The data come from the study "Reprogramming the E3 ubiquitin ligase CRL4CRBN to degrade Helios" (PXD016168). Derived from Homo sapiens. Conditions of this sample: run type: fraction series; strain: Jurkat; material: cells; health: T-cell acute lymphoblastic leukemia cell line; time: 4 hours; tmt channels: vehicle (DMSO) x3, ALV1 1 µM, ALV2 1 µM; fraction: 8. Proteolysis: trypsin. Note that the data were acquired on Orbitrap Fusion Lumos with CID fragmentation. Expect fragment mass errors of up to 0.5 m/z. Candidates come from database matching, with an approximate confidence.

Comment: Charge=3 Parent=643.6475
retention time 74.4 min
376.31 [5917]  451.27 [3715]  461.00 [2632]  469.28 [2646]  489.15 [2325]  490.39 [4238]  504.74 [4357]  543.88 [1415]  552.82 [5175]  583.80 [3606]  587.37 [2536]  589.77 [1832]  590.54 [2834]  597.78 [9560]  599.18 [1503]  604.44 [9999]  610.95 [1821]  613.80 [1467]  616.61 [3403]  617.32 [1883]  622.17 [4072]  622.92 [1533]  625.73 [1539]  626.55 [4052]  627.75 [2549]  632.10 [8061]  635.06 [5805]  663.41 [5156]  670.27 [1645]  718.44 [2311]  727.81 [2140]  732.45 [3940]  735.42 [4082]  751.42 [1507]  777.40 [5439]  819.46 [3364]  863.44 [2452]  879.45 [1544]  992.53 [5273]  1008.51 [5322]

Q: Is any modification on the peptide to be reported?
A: Yes, the peptide has a TMT 6/10/11-plex tag on the N-terminus, oxidation on M6 and a TMT 6/10/11-plex tag on K12.

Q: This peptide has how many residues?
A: 12 residues in total.

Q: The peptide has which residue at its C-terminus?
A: Lysine, written K.

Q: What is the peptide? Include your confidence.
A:
  (tmt)-STNEAM(ox)EWMNNK(tmt) [good]

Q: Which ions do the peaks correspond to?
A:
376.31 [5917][y1]  451.27 [3715][none]  461.00 [2632][none]  469.28 [2646][none]  489.15 [2325][none]  490.39 [4238][y2]  504.74 [4357][b7++]  543.88 [1415][none]  552.82 [5175][none]  583.80 [3606][none]  587.37 [2536][y3-NH3]  589.77 [1832][none]  590.54 [2834][y7-H2O++]  597.78 [9560][b8++]  599.18 [1503][y7++]  604.44 [9999][y3]  610.95 [1821][none]  613.80 [1467][none]  616.61 [3403][none]  617.32 [1883][none]  622.17 [4072][none]  622.92 [1533][none]  625.73 [1539][none]  626.55 [4052][none]  627.75 [2549][none]  632.10 [8061][none]  635.06 [5805][y8++]  663.41 [5156][b9++]  670.27 [1645][none]  718.44 [2311][y4-NH3]  727.81 [2140][none]  732.45 [3940][b5]  735.42 [4082][y4]  751.42 [1507][none]  777.40 [5439][b11++]  819.46 [3364][none]  863.44 [2452][none]  879.45 [1544][b6]  992.53 [5273][none]  1008.51 [5322][b7]

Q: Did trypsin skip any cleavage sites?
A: None were missed.

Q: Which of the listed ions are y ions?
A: y1, y2, y3, y4, y7 and y8.